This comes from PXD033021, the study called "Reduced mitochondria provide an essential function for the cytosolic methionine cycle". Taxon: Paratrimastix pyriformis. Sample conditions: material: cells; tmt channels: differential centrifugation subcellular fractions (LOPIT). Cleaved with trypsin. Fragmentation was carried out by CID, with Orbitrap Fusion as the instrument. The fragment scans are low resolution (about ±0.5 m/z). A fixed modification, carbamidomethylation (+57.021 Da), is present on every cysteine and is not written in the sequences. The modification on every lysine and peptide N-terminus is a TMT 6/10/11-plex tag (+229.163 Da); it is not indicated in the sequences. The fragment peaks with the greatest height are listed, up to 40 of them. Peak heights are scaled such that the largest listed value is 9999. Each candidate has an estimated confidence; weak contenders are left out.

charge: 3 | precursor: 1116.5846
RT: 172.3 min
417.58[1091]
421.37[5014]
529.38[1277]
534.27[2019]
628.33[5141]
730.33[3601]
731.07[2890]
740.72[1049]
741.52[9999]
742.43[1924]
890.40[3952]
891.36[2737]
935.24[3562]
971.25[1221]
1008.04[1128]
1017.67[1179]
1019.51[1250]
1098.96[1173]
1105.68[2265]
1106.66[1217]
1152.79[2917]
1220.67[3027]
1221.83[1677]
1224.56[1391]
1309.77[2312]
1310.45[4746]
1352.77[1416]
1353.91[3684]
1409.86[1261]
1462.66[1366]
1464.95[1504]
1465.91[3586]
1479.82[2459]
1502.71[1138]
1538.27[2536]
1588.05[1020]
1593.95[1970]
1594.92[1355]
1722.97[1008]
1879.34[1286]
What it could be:
- DALVIPENASLLQQFCVDSQCPVLFVR | very high
Theoretical neutral mass: 3346.7257 Da
Mass error: +1.9 ppm
Intensity explained: 74%
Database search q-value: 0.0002
Observed mass: 3346.732 Da
Order not fixed by the main ion series: A2-L3, P6-A9, S10-L11, Q14-F15, C16-V17, S19-Q20, P22-V23, V26-R27
Fragment assignments: [(741.52, "b5"), (628.33, "b4"), (421.37, "y3"), (890.40, "y7"), (730.33, "y6"), (1465.91, "b12"), (935.24, "b15++"), (1220.67, "y10"), (1152.79, "b9"), (891.36, "y7 13C"), (1538.27, "b25++"), (1479.82, "y12"), (1309.77, "b21++"), (1105.68, "y9"), (534.27, "y4"), (1593.95, "b13"), (742.43, "b5 13C"), (1221.83, "y10 13C"), (1352.77, "b11"), (1462.66, "y12-NH3"), (1594.92, "b13 13C"), (529.38, "b3"), (1106.66, "y9 13C"), (1098.96, "y18++"), (1502.71, "y26++"), (740.72, "y12++")]